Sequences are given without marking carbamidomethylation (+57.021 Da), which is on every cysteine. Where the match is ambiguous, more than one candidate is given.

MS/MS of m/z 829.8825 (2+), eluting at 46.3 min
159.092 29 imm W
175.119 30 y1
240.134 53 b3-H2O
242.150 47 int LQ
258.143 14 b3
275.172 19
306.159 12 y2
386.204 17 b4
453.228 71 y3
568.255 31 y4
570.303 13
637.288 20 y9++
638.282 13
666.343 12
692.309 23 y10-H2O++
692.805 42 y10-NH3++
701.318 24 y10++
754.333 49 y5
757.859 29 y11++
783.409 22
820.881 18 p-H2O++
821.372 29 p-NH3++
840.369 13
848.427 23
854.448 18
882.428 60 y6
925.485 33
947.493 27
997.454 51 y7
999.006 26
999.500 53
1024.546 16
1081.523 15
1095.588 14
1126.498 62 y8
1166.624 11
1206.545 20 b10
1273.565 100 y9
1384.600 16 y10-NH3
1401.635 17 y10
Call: GSLQFEDKWDFMR
Estimated probability: 99%
Modifications: none
Chemical formula: C75H107N19O22S
Monoisotopic mass: 1657.7559 Da
Precursor error: -3.3 ppm
Bond coverage: 11 of 12
Protein match: Cullin-5 (CUL5, Q93034)
Protein positions: 11-23
Protein's organism: Homo sapiens

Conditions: Source species: Homo sapiens. Enzyme used for proteolysis: trypsin. Fragmented using HCD.